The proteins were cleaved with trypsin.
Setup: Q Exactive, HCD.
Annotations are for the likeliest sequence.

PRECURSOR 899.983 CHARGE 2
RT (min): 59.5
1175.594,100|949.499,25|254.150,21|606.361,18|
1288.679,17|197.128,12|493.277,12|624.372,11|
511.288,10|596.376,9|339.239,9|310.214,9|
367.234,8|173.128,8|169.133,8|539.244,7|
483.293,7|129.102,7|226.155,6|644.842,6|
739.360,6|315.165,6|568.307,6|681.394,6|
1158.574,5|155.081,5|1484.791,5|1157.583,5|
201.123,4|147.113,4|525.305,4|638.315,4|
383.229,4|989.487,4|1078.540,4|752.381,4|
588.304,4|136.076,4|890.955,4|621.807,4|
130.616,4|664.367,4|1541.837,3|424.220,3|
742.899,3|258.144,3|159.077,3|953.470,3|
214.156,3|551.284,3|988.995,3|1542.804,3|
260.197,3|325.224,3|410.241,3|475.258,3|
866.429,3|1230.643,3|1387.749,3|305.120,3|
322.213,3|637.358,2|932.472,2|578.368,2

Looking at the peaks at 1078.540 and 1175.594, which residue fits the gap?
Observed difference: 97.054. Matching residue: proline (P). Residue mass: 97.053.

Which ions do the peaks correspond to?
147.113 = y_1, 424.220 = y_3, 539.244 = y_4, 638.315 = y_5, 739.360 = y_6, 949.499 = y_8, 475.258 = y_8^2, 1078.540 = y_9, 1175.594 = y_10, 588.304 = y_10^2, 1288.679 = y_11, 644.842 = y_11^2, 1387.749 = y_12, 1484.791 = y_13, 742.899 = y_13^2, 159.077 = b_2, 258.144 = b_3, 315.165 = b_4, 511.288 = b_6, 624.372 = b_7, 129.102 = y_1-H2O, 932.472 = y_8-NH3, 1157.583 = y_10-H2O, 1158.574 = y_10-NH3, 493.277 = b_6-H2O, 606.361 = b_7-H2O, 483.293 = a_6, 596.376 = a_7, 155.081 = internal-GP, 169.133 = internal-PV-CO, 173.128 = internal-TV-CO, 197.128 = internal-PV, 201.123 = internal-TV, 254.150 = internal-VGP, 310.214 = internal-PVL, 367.234 = internal-GPVL, 637.358 = internal-PEPLTV, 136.076 = Imm-Y

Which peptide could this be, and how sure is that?
TGVGPVLPEPLTVDNYK (prob. 99%)